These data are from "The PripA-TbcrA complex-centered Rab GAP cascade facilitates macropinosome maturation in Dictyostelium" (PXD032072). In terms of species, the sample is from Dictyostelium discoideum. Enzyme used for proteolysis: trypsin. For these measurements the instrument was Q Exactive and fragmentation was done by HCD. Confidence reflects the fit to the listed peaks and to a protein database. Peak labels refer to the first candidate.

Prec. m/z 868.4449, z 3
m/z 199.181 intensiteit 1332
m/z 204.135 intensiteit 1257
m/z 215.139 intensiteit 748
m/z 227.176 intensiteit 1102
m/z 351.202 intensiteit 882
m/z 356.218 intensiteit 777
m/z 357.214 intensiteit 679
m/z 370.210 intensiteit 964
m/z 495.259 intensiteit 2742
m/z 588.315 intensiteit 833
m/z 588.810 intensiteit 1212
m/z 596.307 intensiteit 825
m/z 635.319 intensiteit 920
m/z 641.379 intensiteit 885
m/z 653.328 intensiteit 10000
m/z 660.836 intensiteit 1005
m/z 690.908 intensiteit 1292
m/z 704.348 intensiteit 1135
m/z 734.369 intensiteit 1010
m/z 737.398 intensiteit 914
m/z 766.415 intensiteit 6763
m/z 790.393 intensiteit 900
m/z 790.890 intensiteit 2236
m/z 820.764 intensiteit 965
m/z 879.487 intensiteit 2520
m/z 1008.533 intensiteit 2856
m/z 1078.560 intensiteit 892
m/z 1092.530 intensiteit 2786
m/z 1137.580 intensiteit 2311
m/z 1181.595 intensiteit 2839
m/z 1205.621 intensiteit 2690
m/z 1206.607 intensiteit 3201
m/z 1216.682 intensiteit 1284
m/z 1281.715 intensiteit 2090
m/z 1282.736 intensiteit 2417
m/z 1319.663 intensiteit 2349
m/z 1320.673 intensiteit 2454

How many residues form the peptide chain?
24 amino acid residues.

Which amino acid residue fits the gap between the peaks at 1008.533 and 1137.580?
The step is 129.047; glutamate (E) has residue mass 129.043 and matches it.

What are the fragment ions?
int LI-CO (199.181); y2 (204.135); int LI (227.176); y3 (351.202); int ELI (356.218); y5 (495.259); y6 (596.307); y7-H2O (635.319); y7 (653.328); b7 (737.398); y8 (766.415); y9 (879.487); y10 (1008.533); b10 (1092.530); y11 (1137.580); y21^2+ (1181.595); b11 (1205.621); b12 (1319.663); b12 isotope (1320.673)

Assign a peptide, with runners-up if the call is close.
  SGPPEIRPEEINFEELIGTGSFGK (prob. 0.99)

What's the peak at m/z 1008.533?
The peak at m/z 1008.533 is assigned to y10, which represents the last 10 residues (ELIGTGSFGK), charge 1+.

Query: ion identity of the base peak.
The peak at m/z 653.328 is the ion y7, which here means the last 7 residues (GTGSFGK), charge 1+.